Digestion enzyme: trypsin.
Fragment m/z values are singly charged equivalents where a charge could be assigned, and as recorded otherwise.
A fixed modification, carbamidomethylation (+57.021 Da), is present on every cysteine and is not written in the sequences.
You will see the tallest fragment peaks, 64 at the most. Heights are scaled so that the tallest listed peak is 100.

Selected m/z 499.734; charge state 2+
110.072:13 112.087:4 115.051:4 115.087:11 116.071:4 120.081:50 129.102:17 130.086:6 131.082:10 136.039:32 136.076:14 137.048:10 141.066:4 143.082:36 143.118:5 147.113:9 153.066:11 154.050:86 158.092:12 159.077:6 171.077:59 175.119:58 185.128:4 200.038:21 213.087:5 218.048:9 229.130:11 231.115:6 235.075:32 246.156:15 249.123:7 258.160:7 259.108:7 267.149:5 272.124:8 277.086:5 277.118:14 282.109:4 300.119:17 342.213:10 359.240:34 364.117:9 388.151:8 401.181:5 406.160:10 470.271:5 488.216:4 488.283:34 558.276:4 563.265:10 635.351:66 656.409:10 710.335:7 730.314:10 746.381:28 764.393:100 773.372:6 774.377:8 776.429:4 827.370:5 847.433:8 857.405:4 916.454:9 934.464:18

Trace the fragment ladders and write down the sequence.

The 2+ precursor at m/z 499.734 corresponds to a neutral mass of 997.453 Da.

y series, read from the C-terminus, beginning at water plus a proton (19.018):
y1 175.119: +156.101 = R
y2 246.156: +71.037 = A
y3 359.240: +113.084 = L/I
y4 488.283: +129.043 = E
y5 635.351: +147.068 = F
y6 764.393: +129.042 = E
From the final y ion to the full peptide (MH+): 234.07 = tentatively M(+15.99) + S, order unknown

Start at 1.007 (a proton) and follow the b series from the N-terminus:
b2 235.075: +234.068 = tentatively M(+15.99) + S, order unknown
b3 364.117: +129.042 = E

Together the steps give [234.068]EFELAR, with each open stretch written as its mass. Any L could be I.

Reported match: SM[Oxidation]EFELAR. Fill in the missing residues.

234.068 = SM[Oxidation] (calculated 234.067)
The whole peptide comes to 997.454 Da, against 997.453 measured.

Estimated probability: 99%
Peak identities:
764.393,y6
635.351,y5
171.077,b2-CH4SO
175.119,y1
120.081,immonium F
359.240,y3
488.283,y4
235.075,b2
746.381,y6-H2O
300.119,b3-CH4SO
246.156,y2
277.118,int. EF
158.092,y1-NH3
229.130,y2-NH3
406.160,int. EFE
342.213,y3-NH3
364.117,b3
388.151,int. EFE-H2O
847.433,y7-CH4SO
259.108,int. EF-H2O
249.123,int. EF-CO
277.086,int. M[Oxidation]E
470.271,y4-H2O
112.087,immonium R-NH3
185.128,int. LA